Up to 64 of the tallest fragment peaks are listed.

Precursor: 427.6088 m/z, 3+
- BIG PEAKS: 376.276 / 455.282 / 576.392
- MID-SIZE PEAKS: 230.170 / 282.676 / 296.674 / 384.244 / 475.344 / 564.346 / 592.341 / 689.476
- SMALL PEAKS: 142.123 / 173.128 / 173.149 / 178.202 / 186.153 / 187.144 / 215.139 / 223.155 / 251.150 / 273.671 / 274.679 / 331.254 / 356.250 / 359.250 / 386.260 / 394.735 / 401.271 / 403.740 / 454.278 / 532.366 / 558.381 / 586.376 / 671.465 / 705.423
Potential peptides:
  [+229.1629]-PGAHLTVK[+229.1629] 99%
Calculated mass: 1279.8018 Da
Matched intensity: 90%
Cleavages seen: 6 of 7
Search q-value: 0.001
Precursor neutral mass: 1279.805 Da
Order not fixed by the main ion series: P1-G2
Peaks accounted for: 187.144 is int(LT-CO); 215.139 is int(LT); 223.155 is int(HL-CO); 230.170 is whole tag; 251.150 is int(HL); 296.674 is b4^2; 356.250 is a2; 359.250 is y1-NH3; 376.276 is y1; 384.244 is b2; 394.735 is b6-H2O^2; 403.740 is b6^2; 455.282 is b3; 475.344 is y2; 558.381 is y3-H2O; 564.346 is a4; 576.392 is y3; 592.341 is b4; 671.465 is y4-H2O; 689.476 is y4; 705.423 is b5

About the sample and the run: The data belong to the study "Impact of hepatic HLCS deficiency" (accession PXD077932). Taxonomy: Mus musculus. Experimental condition: run type: fraction series; material: liver; genotype: Hlcs floxed; time: 24 h fasted; tmt mix: eGFP-injected control and iCre-injected Hlcs liver knockout; fraction: 9. Peptides were generated by digestion with trypsin. Peptides were fragmented with HCD and the spectra were recorded on Orbitrap Fusion Lumos.